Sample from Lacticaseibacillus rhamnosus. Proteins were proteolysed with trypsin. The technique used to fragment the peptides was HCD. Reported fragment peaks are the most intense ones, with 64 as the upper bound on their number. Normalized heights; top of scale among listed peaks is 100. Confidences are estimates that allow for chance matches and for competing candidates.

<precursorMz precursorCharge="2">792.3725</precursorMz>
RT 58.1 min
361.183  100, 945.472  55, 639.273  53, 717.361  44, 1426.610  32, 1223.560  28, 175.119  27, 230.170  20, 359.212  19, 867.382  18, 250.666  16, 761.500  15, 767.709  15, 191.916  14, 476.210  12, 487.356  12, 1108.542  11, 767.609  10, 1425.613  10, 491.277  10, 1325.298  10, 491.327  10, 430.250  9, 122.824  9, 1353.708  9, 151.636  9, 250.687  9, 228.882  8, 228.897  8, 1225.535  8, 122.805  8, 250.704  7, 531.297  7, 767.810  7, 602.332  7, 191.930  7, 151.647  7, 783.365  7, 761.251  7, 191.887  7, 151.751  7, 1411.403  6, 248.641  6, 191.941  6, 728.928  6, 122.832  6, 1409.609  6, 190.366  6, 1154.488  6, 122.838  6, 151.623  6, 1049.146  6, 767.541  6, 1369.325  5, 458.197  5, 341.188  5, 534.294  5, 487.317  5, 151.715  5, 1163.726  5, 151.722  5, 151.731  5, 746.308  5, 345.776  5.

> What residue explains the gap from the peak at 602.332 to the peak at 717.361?
The match is aspartate (D): gap 115.029, residue mass 115.027.

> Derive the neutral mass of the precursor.
The value is 1582.730 Da, the product of (m/z − 1.00728) and 2.

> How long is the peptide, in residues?
Its length is 12 residues.

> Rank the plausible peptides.
[+229.1629]-EATADIDYN[+0.9840]GER
ID confidence: confident

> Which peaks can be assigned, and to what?
y1 at 175.12, whole tag at 230.17, b1 at 359.21, y3 at 361.18, b2 at 430.25, y4-18 at 458.20, y4 at 476.21, b3 at 531.30, b4 at 602.33, y5 at 639.27, b5 at 717.36, precursor-18^2 at 783.37, y7 at 867.38, b7 at 945.47, b8 at 1108.54, y10 at 1154.49, b9 at 1223.56, y11 at 1225.54

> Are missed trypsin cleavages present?
Count: 0.

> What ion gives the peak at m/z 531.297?
The signal at m/z 531.297 corresponds to b3, namely the first 3 residues (EAT), charge 1+.